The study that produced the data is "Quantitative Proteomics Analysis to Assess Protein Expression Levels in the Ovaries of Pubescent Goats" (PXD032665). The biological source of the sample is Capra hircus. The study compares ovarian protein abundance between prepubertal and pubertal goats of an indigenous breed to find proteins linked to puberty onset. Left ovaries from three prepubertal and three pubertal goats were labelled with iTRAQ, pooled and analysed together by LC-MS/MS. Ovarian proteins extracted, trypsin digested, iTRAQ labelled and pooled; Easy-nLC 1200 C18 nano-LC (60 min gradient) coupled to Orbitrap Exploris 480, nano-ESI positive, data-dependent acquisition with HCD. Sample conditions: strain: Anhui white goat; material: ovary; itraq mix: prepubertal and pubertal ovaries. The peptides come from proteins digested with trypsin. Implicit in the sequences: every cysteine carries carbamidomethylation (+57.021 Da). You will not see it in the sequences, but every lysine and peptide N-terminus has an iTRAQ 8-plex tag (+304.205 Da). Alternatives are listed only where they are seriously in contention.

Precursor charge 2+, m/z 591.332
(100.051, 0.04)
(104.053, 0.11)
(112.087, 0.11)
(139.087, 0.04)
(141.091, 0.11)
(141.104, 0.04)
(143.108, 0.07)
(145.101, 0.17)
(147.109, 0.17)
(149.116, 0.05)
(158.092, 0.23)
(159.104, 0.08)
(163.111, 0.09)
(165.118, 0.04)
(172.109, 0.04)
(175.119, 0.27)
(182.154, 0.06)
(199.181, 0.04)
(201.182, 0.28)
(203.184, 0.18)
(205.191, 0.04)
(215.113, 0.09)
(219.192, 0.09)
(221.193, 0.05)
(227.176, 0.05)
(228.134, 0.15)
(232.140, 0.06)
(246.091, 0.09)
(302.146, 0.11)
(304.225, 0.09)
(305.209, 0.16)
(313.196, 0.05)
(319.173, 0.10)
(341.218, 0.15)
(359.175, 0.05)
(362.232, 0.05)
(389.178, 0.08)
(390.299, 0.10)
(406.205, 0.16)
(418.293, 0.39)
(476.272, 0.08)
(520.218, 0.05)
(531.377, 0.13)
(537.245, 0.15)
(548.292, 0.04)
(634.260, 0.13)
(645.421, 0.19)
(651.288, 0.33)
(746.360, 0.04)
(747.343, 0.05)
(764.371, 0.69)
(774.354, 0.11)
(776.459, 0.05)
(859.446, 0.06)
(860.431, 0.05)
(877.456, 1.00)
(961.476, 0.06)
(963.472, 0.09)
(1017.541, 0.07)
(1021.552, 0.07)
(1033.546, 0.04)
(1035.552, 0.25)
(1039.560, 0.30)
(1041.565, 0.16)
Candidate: ILNMSSGR [99%]
Modifications: only the fixed ones | Monoisotopic mass: 1180.6541 Da | Matched intensity: 46% | Bonds covered: 7 of 7 | Residues the ladder does not order: none
Peaks accounted for: 104.05 [M immonium] | 112.09 [R-NH3 immonium] | 158.09 [y1-NH3] | 175.12 [y1] | 215.11 [y2-NH3] | 228.13 [int LN] | 232.14 [y2] | 246.09 [int NM] | 302.15 [y3-NH3] | 319.17 [y3] | 359.18 [int LNM] | 389.18 [y4-NH3] | 390.30 [a1] | 406.21 [y4] | 418.29 [b1] | 520.22 [y5-NH3] | 531.38 [b2] | 537.25 [y5] | 634.26 [y6-NH3] | 645.42 [b3] | 651.29 [y6] | 746.36 [y7-H2O] | 747.34 [y7-NH3] | 764.37 [y7] | 776.46 [b4]